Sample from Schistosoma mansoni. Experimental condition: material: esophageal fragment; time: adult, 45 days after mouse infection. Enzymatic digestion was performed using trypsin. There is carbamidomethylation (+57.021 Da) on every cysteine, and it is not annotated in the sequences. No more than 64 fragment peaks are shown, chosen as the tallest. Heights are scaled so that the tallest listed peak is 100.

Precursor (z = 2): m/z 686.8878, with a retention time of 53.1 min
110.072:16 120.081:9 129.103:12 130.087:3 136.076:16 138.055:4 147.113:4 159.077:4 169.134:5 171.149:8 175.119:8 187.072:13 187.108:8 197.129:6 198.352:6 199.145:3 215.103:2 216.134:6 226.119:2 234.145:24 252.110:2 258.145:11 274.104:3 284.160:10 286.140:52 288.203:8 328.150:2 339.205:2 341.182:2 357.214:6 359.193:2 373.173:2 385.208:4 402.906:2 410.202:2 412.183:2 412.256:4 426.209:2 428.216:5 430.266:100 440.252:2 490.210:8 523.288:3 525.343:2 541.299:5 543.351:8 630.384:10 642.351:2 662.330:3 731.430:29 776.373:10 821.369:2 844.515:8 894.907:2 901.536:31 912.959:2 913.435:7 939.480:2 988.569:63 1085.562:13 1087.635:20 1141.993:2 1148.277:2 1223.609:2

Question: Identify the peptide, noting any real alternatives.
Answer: {"ADVVSGLTSLPVSK": "99%"}

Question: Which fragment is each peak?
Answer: y1 at 147.11, y2 at 234.15, y4 at 430.27, y5 at 543.35, y6 at 630.38, y7 at 731.43, y8 at 844.52, y9 at 901.54, y10 at 988.57, y11 at 1087.64, b2 at 187.07, b3 at 286.14, b4 at 385.21, b7 at 642.35, y1-H2O at 129.10, y1-NH3 at 130.09, y2-H2O at 216.13, y4-H2O at 412.26, y5-H2O at 525.34, y7-H2O++ at 357.21, a2 at 159.08, a3 at 258.15, internal PV-CO at 169.13, internal VV-CO at 171.15, internal VS at 187.11, internal PV at 197.13, internal VV at 199.15, internal DV at 215.10, internal PVS at 284.16, internal SGLT at 359.19
Further peaks fit a co-eluting peptide: RGEM(+15.99)PPHIFSISDNAYHNMLQDR, charge 4, m/z 686.82; its peaks: y1 at 175.12, b4 at 490.21, y5 at 662.33, y6 at 776.37, b7 at 821.37, y7 at 913.44